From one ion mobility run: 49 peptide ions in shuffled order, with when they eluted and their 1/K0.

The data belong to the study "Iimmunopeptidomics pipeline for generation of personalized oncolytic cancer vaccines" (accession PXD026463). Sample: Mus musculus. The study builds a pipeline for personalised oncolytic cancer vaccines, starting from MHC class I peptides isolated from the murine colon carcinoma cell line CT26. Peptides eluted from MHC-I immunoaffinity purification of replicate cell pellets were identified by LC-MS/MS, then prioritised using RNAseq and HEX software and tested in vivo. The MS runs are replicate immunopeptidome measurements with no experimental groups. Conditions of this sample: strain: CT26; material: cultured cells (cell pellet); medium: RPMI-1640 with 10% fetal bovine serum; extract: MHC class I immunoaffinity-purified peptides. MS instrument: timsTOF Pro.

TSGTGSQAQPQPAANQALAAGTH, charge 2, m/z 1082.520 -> 1/K0 1.224, RT 13.5 min
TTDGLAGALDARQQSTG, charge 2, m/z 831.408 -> 1/K0 1.102, RT 16.8 min
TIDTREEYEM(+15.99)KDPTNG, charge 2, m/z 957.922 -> 1/K0 1.178, RT 11.6 min
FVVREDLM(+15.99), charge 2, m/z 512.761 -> 1/K0 0.883, RT 16.7 min
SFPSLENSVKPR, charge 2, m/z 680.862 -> 1/K0 1.057, RT 15.5 min
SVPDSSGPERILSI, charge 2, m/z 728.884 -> 1/K0 1.026, RT 22.5 min
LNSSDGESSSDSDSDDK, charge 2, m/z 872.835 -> 1/K0 1.079, RT 3.6 min
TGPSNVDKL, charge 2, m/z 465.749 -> 1/K0 0.813, RT 11.7 min
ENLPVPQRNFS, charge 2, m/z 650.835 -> 1/K0 0.966, RT 16.9 min
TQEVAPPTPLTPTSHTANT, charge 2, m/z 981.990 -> 1/K0 1.187, RT 17.0 min
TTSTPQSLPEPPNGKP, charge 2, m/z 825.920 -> 1/K0 1.108, RT 14.9 min
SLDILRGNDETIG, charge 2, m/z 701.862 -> 1/K0 1.009, RT 21.1 min
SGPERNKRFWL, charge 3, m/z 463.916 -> 1/K0 0.757, RT 13.2 min
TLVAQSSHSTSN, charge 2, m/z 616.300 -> 1/K0 0.934, RT 8.7 min
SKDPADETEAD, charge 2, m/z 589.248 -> 1/K0 0.914, RT 8.3 min
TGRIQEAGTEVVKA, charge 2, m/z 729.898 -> 1/K0 1.050, RT 12.0 min
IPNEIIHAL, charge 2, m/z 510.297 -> 1/K0 0.874, RT 21.4 min
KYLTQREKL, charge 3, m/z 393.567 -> 1/K0 0.769, RT 9.2 min
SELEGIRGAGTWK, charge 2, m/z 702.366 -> 1/K0 1.058, RT 15.1 min
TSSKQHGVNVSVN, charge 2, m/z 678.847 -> 1/K0 0.984, RT 9.0 min
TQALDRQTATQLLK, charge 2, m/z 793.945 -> 1/K0 1.129, RT 15.4 min
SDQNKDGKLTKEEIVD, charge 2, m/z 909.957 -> 1/K0 1.171, RT 10.6 min
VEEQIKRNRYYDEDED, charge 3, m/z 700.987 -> 1/K0 0.908, RT 10.9 min
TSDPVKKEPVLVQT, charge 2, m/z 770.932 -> 1/K0 1.056, RT 13.7 min
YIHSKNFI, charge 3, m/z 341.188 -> 1/K0 0.688, RT 12.1 min
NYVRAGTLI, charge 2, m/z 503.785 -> 1/K0 0.863, RT 16.8 min
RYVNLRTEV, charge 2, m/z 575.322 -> 1/K0 0.941, RT 12.9 min
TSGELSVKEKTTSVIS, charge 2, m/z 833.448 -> 1/K0 1.191, RT 13.7 min
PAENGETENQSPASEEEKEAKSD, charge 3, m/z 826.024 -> 1/K0 0.952, RT 9.8 min
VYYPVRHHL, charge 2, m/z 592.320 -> 1/K0 0.968, RT 10.2 min
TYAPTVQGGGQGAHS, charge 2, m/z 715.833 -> 1/K0 1.025, RT 11.0 min
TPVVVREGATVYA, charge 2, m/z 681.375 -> 1/K0 0.983, RT 16.6 min
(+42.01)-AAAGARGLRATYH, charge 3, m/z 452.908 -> 1/K0 0.802, RT 11.9 min
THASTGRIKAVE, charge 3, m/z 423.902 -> 1/K0 0.803, RT 1.6 min
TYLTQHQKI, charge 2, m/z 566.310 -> 1/K0 0.959, RT 10.3 min
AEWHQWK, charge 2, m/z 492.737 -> 1/K0 0.848, RT 10.6 min
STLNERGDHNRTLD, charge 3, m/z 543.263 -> 1/K0 0.828, RT 3.8 min
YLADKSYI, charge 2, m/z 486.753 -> 1/K0 0.859, RT 16.1 min
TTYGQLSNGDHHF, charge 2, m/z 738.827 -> 1/K0 1.101, RT 13.1 min
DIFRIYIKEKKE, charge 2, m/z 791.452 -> 1/K0 1.084, RT 16.2 min
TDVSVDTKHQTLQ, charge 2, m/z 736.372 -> 1/K0 1.077, RT 11.5 min
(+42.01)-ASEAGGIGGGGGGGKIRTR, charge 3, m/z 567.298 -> 1/K0 0.906, RT 11.3 min
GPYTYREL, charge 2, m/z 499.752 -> 1/K0 0.871, RT 16.5 min
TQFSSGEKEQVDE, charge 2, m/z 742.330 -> 1/K0 1.019, RT 11.2 min
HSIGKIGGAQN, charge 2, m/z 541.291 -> 1/K0 0.885, RT 3.4 min
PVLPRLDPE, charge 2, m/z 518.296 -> 1/K0 0.886, RT 19.5 min
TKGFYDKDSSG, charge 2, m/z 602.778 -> 1/K0 0.925, RT 3.4 min
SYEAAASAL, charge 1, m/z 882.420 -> 1/K0 1.116, RT 17.2 min
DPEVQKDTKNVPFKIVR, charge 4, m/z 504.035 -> 1/K0 0.873, RT 14.7 min